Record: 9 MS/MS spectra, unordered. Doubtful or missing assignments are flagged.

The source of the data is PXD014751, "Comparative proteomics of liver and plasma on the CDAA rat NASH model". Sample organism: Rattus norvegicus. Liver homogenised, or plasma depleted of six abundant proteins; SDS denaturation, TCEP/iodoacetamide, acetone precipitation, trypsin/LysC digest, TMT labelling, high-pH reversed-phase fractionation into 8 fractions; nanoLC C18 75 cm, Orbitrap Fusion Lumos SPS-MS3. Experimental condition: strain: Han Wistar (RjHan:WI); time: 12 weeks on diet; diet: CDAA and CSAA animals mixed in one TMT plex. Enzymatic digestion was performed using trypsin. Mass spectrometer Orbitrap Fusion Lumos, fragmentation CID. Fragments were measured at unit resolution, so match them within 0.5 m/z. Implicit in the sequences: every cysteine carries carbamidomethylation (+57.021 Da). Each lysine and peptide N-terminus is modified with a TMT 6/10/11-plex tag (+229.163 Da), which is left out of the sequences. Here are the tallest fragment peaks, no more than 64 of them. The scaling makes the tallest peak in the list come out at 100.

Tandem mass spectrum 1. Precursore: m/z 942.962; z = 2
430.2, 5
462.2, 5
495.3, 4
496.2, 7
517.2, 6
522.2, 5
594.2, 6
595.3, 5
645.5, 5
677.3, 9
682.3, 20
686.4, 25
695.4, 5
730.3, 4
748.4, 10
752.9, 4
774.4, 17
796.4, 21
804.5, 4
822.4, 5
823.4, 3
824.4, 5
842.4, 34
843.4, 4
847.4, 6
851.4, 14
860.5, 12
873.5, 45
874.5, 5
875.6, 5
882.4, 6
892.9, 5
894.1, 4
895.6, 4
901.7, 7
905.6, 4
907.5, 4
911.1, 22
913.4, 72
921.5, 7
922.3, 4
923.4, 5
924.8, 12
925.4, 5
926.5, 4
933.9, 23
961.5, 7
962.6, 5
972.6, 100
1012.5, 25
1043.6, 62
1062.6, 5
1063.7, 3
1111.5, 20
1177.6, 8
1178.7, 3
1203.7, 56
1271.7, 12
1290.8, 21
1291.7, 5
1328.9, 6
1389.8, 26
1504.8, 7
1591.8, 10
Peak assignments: 430.2 is b(2) | 496.2 is y(4) | 595.3 is y(5) | 645.5 is b(4) | 682.3 is y(6) | 774.4 is b(5) | 824.4 is y(7)-H2O | 842.4 is y(7) | 843.4 is y(7)+i | 873.5 is b(6) | 874.5 is b(6)+i | 913.4 is y(8) | 933.9 is p-H2O^2 | 972.6 is b(7) | 1012.5 is y(9) | 1043.6 is b(8) | 1111.5 is y(10) | 1203.7 is b(9) | 1290.8 is b(10) | 1291.7 is b(10)+i | 1389.8 is b(11) | 1504.8 is b(12) | 1591.8 is b(13)
Likeliest peptide: SINTEVVACSVDSQF [confident]
Modifications: only the fixed ones | Cleavage: one end was not made by the enzyme | Stretches of unproven order: S1-I2, N3-T4, Q14-F15

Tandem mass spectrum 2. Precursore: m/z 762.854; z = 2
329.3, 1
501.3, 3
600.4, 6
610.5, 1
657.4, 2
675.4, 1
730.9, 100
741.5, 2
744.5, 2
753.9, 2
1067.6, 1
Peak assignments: none made
Likeliest peptide: YSEM(+15.99)YVTCAR [possible]

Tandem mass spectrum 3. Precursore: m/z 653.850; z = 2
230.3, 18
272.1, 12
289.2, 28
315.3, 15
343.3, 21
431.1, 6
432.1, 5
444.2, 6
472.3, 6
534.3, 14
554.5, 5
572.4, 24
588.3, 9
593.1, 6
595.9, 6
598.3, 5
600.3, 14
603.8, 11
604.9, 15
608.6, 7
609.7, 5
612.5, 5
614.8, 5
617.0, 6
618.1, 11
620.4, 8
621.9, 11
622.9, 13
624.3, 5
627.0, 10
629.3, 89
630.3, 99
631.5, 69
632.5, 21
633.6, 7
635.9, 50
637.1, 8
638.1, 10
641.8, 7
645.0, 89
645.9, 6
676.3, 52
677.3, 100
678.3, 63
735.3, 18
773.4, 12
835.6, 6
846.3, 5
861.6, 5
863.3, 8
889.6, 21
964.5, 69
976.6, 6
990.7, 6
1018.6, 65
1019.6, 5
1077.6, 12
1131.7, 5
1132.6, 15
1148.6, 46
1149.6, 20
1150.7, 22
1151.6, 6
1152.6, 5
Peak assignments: 272.1 is y(2)-NH3 | 289.2 is y(2) | 315.3 is a(1) | 343.3 is b(1) | 444.2 is b(2) | 554.5 is b(3)-H2O | 572.4 is b(3) | 629.3 is b(4) | 645.0 is p-H2O^2 | 678.3 is y(5) | 735.3 is y(6) | 846.3 is y(7)-NH3 | 861.6 is a(6) | 863.3 is y(7) | 889.6 is b(6) | 964.5 is y(8) | 1018.6 is b(7) | 1019.6 is b(7)+i | 1132.6 is b(8)
Likeliest peptide: ITQGPYENR [confident]
Modifications: only the fixed ones | Cleavage: one end was not made by the enzyme | Stretches of unproven order: P5-Y6

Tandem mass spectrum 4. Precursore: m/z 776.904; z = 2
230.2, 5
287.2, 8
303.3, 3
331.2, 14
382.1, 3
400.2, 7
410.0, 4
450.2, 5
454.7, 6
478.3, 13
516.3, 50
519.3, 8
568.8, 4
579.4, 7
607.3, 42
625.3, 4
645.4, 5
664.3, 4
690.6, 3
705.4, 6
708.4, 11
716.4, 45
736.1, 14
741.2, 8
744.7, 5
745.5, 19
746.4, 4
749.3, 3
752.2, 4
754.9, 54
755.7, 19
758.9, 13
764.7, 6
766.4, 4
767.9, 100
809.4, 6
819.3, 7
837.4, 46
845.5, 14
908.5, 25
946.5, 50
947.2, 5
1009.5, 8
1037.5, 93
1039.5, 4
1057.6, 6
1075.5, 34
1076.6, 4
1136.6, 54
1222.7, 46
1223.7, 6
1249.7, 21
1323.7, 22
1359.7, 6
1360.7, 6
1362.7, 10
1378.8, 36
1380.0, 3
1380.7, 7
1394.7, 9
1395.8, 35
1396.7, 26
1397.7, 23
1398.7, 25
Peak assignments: 287.2 is y(2)-NH3 | 303.3 is a(1) | 331.2 is b(1) | 400.2 is y(3)-NH3 | 450.2 is a(2) | 478.3 is b(2) | 516.3 is y(4) | 579.4 is a(3) | 607.3 is b(3) | 645.4 is y(5) | 708.4 is b(4) | 716.4 is y(6) | 767.9 is p-H2O^2 | 809.4 is a(5) | 819.3 is b(5)-H2O | 837.4 is b(5) | 845.5 is y(7) | 908.5 is b(6) | 946.5 is y(8) | 1009.5 is a(7) | 1037.5 is b(7) | 1057.6 is y(9)-H2O | 1075.5 is y(9) | 1076.6 is y(9)+i | 1136.6 is b(8) | 1222.7 is y(10) | 1223.7 is y(10)+i | 1249.7 is b(9) | 1378.8 is b(10)
Likeliest peptide: TFETEAEVLER [confident]
Modifications: only the fixed ones | Cleavage: one end was not made by the enzyme | Stretches of unproven order: none

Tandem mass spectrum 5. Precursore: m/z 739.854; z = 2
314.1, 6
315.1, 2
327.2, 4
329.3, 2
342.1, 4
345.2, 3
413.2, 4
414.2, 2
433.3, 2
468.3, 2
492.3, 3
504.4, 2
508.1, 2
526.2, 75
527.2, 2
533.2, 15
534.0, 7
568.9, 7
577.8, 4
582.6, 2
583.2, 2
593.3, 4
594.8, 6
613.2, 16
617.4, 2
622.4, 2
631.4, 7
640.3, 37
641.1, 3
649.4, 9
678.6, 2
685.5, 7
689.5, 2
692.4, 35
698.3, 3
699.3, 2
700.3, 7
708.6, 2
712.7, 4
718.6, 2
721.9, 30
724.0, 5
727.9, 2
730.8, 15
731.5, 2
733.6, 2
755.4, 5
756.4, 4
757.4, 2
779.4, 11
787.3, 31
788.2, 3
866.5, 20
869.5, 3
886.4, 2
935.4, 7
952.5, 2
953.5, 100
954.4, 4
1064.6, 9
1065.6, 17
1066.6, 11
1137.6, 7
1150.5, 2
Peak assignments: 329.3 is b(1) | 342.1 is y(2) | 492.3 is b(2) | 508.1 is y(4)-H2O | 526.2 is y(4) | 527.2 is y(4)+i | 593.3 is b(3) | 613.2 is y(5) | 692.4 is b(4) | 700.3 is y(6) | 730.8 is p-H2O^2 | 779.4 is b(5) | 787.3 is y(7) | 788.2 is y(7)+i | 866.5 is b(6) | 886.4 is y(8) | 935.4 is b(7)-H2O | 953.5 is b(7) | 954.4 is b(7)+i | 1137.6 is b(9)
Likeliest peptide: VYTVSSSPSCY [confident]
Modifications: only the fixed ones | Cleavage: one end was not made by the enzyme | Stretches of unproven order: P8-S9, C10-Y11

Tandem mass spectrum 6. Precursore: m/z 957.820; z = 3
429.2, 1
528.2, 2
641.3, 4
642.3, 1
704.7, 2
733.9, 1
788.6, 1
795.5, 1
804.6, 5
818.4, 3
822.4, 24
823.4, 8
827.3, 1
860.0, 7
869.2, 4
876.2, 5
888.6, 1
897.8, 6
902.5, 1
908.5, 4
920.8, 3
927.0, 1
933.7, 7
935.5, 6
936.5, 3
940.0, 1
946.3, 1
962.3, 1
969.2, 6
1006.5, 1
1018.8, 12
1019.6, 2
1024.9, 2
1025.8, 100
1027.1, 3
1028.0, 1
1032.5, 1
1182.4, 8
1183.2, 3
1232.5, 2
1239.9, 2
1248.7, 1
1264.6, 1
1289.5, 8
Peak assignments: 704.7 is b(8)^2 | 804.6 is b(10)^2 | 822.4 is y(7) | 823.4 is y(7)+i | 860.0 is b(11)-H2O^2 | 869.2 is b(11)^2 | 933.7 is b(12)^2 | 935.5 is y(8) | 936.5 is y(8)+i | 969.2 is b(13)^2 | 1025.8 is b(14)^2 | 1182.4 is b(17)^2 | 1239.9 is b(18)^2 | 1289.5 is b(19)^2
Likeliest peptide: GTKQEEFESIEEALPDTDVLY [probable]
Modifications: only the fixed ones | Cleavage: one end was not made by the enzyme | Stretches of unproven order: G1-E8, S9-I10, P15-T17, L20-Y21

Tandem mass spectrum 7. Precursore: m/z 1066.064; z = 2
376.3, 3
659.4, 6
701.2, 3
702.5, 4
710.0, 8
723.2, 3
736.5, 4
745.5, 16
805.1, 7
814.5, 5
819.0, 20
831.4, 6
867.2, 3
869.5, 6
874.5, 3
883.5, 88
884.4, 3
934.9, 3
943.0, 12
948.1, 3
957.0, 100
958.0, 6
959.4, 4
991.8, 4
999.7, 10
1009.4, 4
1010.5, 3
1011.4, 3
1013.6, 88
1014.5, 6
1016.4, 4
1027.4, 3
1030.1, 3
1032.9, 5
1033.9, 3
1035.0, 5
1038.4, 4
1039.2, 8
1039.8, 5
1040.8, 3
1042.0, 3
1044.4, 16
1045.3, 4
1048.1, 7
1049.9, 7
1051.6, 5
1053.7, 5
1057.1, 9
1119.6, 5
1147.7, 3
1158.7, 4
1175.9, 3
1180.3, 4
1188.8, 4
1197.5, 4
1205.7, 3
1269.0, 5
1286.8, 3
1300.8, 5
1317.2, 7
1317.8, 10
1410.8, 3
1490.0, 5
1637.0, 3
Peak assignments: 702.5 is b(4) | 710.0 is b(8)^2 | 745.5 is b(9)^2 | 819.0 is b(10)^2 | 831.4 is b(5) | 883.5 is b(11)^2 | 957.0 is b(12)^2 | 1013.6 is b(13)^2 | 1057.1 is p-H2O^2 | 1188.8 is b(6) | 1317.8 is b(7) | 1490.0 is b(9) | 1637.0 is b(10)
Likeliest peptide: ELTEEKETAFEFLS [confident]
Modifications: only the fixed ones | Cleavage: one end was not made by the enzyme | Stretches of unproven order: E1-E4

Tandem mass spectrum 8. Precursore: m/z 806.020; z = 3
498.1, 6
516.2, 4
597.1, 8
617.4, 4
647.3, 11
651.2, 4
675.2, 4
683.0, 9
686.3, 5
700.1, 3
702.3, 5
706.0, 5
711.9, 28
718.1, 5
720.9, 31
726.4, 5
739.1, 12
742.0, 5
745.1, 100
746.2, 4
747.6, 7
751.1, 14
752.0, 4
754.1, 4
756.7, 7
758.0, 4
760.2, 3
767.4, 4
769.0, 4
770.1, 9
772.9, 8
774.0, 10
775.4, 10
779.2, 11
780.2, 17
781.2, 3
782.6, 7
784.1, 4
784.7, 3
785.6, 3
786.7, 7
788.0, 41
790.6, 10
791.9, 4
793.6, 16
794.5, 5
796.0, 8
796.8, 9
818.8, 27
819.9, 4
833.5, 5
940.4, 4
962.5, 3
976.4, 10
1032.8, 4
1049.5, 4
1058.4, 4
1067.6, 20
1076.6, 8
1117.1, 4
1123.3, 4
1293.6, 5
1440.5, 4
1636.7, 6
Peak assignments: 516.2 is b(3) | 617.4 is b(4) | 647.3 is b(10)^2 | 683.0 is y(6) | 686.3 is b(5)-H2O | 711.9 is b(11)-H2O^2 | 720.9 is b(11)^2 | 780.2 is y(7) | 781.2 is y(7)+i | 818.8 is b(13)^2 | 833.5 is b(6) | 962.5 is b(7) | 976.4 is y(9) | 1032.8 is b(17)^2 | 1049.5 is b(8) | 1067.6 is b(18)-H2O^2 | 1076.6 is b(18)^2 | 1117.1 is b(19)-H2O^2 | 1293.6 is b(10) | 1440.5 is b(11) | 1636.7 is b(13)
Likeliest peptide: QASTSEESDEM(+15.99)PVPDSESVF [probable]
Modifications: oxidation on M11 | Cleavage: one end was not made by the enzyme | Stretches of unproven order: Q1-S3, S5-E6, D9-E10, P12-V13, D15-E17, V19-F20

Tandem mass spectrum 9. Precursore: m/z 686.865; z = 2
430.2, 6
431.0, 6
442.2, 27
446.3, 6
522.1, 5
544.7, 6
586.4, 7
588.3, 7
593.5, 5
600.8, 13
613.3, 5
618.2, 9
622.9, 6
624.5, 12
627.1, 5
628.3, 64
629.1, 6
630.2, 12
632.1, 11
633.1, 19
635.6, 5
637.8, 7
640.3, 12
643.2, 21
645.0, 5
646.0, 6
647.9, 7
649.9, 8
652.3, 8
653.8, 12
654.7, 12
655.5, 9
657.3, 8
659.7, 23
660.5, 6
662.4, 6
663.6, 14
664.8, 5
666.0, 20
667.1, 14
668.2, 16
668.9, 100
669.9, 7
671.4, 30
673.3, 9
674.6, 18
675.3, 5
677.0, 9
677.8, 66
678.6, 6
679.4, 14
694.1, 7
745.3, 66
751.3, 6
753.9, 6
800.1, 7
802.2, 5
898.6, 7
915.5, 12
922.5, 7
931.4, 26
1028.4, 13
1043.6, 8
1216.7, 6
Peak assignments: 430.2 is a(2) | 442.2 is y(4) | 628.3 is y(6) | 630.2 is b(4) | 677.8 is p-H2O^2 | 745.3 is b(5) | 915.5 is y(9) | 931.4 is b(7) | 1028.4 is y(10) or b(8)
Likeliest peptide: DITADGEPLGR [confident]
Modifications: only the fixed ones | Cleavage: one end was not made by the enzyme | Stretches of unproven order: D1-I2, T3-A4, G6-E7, P8-R11